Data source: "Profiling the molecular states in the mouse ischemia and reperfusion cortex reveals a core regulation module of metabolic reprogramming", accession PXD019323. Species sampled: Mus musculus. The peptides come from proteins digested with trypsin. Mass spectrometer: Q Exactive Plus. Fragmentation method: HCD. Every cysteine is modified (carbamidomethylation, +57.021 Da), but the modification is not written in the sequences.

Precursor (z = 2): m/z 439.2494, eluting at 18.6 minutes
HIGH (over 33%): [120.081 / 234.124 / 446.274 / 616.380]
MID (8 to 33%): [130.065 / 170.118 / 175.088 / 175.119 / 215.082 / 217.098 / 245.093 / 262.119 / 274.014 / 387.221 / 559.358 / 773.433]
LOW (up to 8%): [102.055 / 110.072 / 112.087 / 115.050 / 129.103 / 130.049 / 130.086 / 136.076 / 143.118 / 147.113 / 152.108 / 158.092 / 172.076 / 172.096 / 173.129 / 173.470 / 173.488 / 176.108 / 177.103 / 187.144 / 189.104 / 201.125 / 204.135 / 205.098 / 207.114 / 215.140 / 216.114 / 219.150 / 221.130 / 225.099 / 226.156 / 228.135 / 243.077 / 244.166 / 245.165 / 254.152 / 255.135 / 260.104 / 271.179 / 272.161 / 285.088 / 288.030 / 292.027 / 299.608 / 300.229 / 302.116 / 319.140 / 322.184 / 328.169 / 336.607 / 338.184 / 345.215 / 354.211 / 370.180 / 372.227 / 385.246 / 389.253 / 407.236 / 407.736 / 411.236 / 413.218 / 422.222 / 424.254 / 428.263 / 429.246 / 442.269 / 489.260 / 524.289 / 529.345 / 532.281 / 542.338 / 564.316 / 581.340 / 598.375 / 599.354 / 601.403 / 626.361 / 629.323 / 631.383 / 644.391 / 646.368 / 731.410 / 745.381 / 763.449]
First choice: NFGLGK[hydroxyisobutyryl]R (confidence 90%)
Modified residues: hydroxyisobutyrylation on K6
Chemical formula: C39H64N12O11
Backbone bonds with an ion: 6 of 6
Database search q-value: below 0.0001
Protein's organism: Mus musculus
Interpreted peaks:
112.087	imm(R-NH3)
120.081	imm(F)
158.092	y1-NH3
175.119	y1
177.103	int(FG-CO)
205.098	int(FG)
228.135	int(GLG)
234.124	a2
244.166	int(GK[hydroxyisobutyryl]-CO)
245.093	b2-NH3
262.119	b2
272.161	int(GK[hydroxyisobutyryl])
302.116	b3-NH3
319.140	b3
372.227	y2-NH3
385.246	int(LGK[hydroxyisobutyryl])
389.253	y2
428.263	y3-H2O
429.246	y3-NH3
442.269	int(GLGK[hydroxyisobutyryl])
446.274	y3
559.358	y4
599.354	y5-NH3
616.380	y5
763.449	y6